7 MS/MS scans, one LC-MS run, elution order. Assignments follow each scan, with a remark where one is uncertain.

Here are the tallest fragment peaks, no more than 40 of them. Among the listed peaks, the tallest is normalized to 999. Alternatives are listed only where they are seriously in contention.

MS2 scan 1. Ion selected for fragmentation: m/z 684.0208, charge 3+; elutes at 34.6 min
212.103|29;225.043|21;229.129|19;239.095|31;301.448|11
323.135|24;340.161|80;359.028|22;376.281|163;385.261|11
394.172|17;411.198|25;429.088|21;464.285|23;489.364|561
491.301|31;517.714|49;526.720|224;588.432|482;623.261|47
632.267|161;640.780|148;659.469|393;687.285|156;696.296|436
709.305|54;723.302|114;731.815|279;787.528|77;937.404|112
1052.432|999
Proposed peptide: [+229.1629]-PHTY[+79.9663]EDPNQAVLK[+229.1629] (0.98)
Bonds covered: 8 of 12
Protein's organism: Homo sapiens
Peptide ends: one end was not made by the enzyme
Residues the ladder does not order: P1-H2, T3-E5, P7-N8
Fragment assignments: int(PN) = 212.103; int(PNQ) = 340.161; y(1) = 376.281; int(PNQA) = 411.198; b(2) = 464.285; y(2) = 489.364; y(7)-NH3^2 = 491.301; b(6)-H2O^2 = 517.714; b(6)^2 = 526.720; y(3) = 588.432; b(8)-H2O^2 = 623.261; b(8)^2 = 632.267; y(4) = 659.469; b(9)-H2O^2 = 687.285; b(9)^2 = 696.296; b(10)-NH3^2 = 723.302; b(10)^2 = 731.815; y(5) = 787.528; b(5) = 937.404; b(6) = 1052.432

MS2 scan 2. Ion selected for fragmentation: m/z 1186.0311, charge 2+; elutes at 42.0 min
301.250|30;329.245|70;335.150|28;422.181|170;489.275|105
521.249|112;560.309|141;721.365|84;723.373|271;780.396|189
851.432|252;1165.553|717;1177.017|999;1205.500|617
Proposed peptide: [+229.1629]-VC[+57.0215]AYGAQGEGPY[+79.9663]SSLVSC[+57.0215]R at M+1 (0.65); else [+229.1629]-VC[+57.0215]AYGAQGEGPYS[+79.9663]SLVSC[+57.0215]R at M+1 (0.30)
The doubt is over which residue is modified.
Protein's organism: Homo sapiens
Fragment assignments for the first candidate: y(2) = 335.150; y(3) = 422.181; b(2) = 489.275; y(4) = 521.249; b(3) = 560.309; y(6) = 721.365; b(4) = 723.373; b(5) = 780.396; b(6) = 851.432; b(9) = 1165.553; precursor-NH3^2 = 1177.017; y(10) = 1205.500

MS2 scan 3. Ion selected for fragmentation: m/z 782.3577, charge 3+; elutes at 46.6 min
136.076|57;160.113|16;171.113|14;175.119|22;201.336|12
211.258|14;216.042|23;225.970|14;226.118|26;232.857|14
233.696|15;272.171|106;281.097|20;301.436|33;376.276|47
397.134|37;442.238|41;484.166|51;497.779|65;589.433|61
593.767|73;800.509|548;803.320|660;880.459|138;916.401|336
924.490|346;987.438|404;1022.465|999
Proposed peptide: [+229.1629]-GSEGY[+79.9663]LAATYPTVGQTS[+79.9663]PR at M+1 (0.70); else [+229.1629]-GSEGY[+79.9663]LAATYPTVGQT[+79.9663]SPR at M+1 (0.20)
The doubt is over which residue is modified.
Protein's organism: Homo sapiens
Fragment assignments for the first candidate: immonium Y = 136.076; y(1) = 175.119; immonium Y(ph) = 216.042; y(2) = 272.171; y(4)-H3PO4 = 442.238; b(5) = 803.320; b(6) = 916.401; y(9)-H3PO4 = 924.490; b(7) = 987.438; y(9) = 1022.465

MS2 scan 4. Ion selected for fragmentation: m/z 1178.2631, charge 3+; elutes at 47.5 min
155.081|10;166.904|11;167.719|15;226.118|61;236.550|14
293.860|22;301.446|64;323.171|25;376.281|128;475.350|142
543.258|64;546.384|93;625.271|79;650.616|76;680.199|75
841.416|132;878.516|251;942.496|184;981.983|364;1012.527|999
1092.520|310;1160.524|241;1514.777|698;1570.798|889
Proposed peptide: [+229.1629]-GPTSGPQSAPQIYGPPQYNIQY[+79.9663]SSSAAVK[+229.1629] at M+1 (0.30); else [+229.1629]-GPTSGPQSAPQIYGPPQY[+79.9663]NIQYSSSAAVK[+229.1629] at M+1 (0.20); else [+229.1629]-GPTSGPQSAPQIY[+79.9663]GPPQYNIQYSSSAAVK[+229.1629] at M+1 (0.05)
The doubt is over which residue is modified.
Fragment assignments for the first candidate: int(GP) = 155.081; int(PQ) = 226.118; int(PPQ) = 323.171; y(1) = 376.281; y(2) = 475.350; y(3) = 546.384; y(7) = 878.516; b(9) = 1012.527; b(14) = 1570.798

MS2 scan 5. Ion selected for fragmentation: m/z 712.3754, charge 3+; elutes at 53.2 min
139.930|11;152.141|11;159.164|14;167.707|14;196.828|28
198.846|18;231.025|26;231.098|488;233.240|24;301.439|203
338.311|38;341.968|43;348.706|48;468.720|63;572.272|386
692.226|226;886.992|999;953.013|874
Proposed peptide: [+229.1629]-Y[+79.9663]VPPPPK[+229.1629]LNIDMPD at M+1 (0.60)
Fragment assignments: y(2) = 231.098; b(2) = 572.272; b(11)^2 = 886.992

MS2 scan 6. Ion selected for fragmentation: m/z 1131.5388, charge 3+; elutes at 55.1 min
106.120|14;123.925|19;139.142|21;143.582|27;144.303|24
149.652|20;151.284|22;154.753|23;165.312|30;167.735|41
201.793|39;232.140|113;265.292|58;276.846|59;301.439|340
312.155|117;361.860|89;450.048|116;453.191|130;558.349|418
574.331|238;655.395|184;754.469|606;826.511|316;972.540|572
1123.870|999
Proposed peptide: [+229.1629]-TVQPVAM[+15.9949]GPDGLPVDASSVS[+79.9663]NNY[+79.9663]IQTLGR at M+1 (0.15); else [+229.1629]-TVQPVAM[+15.9949]GPDGLPVDASS[+79.9663]VSNNY[+79.9663]IQTLGR at M+1 (0.15); else [+229.1629]-TVQPVAM[+15.9949]GPDGLPVDAS[+79.9663]SVSNNY[+79.9663]IQTLGR at M+1 (0.15)
The doubt is over which residue is modified.
Fragment assignments for the first candidate: y(2) = 232.140; int(PVD) = 312.155; b(3) = 558.349; y(5) = 574.331; b(4) = 655.395; b(5) = 754.469; b(7) = 972.540

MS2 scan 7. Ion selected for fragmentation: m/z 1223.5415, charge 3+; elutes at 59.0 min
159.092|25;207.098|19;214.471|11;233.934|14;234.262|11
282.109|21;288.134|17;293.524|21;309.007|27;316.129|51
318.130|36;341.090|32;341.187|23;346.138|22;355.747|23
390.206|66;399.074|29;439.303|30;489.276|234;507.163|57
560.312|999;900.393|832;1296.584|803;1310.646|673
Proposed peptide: [+229.1629]-C[+57.0215]VAPY[+79.9663]PSLLSSEDNADDEVDTRPASFWETS at M+1 (0.55)
Fragment assignments: immonium W = 159.092; y(2) = 207.098; int(WE-CO) = 288.134; int(WE) = 316.129; y(3)-H2O = 318.130; int(PY[+79.9663]) = 341.090; b(1) = 390.206; b(2) = 489.276; b(3) = 560.312; b(5) = 900.393; y(11) = 1296.584; b(9) = 1310.646

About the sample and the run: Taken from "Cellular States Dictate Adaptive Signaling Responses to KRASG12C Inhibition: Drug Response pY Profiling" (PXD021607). Sample from Homo sapiens. The sample: material: KRAS G12C lung cancer cell lines; genotype: KRAS G12C; extract: phosphotyrosine peptide enrichment (anti-pY-1000 and IMAC). Enzyme: trypsin. These spectra were measured on Q Exactive.